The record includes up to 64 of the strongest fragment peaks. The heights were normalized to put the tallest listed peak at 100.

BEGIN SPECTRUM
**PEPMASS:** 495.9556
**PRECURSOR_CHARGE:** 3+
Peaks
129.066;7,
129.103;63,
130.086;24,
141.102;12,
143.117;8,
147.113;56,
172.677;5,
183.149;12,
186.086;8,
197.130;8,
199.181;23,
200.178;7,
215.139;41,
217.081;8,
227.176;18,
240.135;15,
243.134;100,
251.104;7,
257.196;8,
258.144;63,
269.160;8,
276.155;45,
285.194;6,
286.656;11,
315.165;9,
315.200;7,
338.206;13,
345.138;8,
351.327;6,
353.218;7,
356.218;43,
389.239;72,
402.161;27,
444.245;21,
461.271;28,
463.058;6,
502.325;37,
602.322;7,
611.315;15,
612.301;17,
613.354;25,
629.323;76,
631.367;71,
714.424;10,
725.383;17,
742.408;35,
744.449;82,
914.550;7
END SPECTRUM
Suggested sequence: KVSEQGLIEILEK
Probability: 0.99
Calculated monoisotopic mass: 1484.8450 Da
Precursor mass error: -0.0 ppm
Explained intensity: 87%
Bond coverage: 10 of 12
Protein: Programmed cell death protein 5 (Pdcd5, P56812)
Organism: Mus musculus
Specificity: one end was not made by the enzyme
Explained peaks:
y1	147.11
y2	276.16
y3	389.24
y4	502.33
y5	631.37
y6	744.45
y8	914.55
b3	315.20
b4	444.25
b5++	286.66
b6	629.32
b6++	315.17
b7	742.41
y1-H2O	129.10
y1-NH3	130.09
y2-H2O	258.14
y5-H2O	613.35
b6-H2O	611.32
b6-NH3	612.30
b7-NH3	725.38
a2	200.18
QG internal	186.09
LI-CO internal	199.18
IE-CO internal	215.14
SE internal	217.08
LI internal	227.18
IE internal	243.13
LIE-H2O internal	338.21
SEQ internal	345.14
LIE internal	356.22
SEQG internal	402.16

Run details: The analysed material came from Mus musculus. Protein digestion was performed with trypsin. Acquisition was done on Q Exactive Plus. These are deconvoluted peaks, so an ion of higher charge, the precursor included, can appear at its 1+ m/z.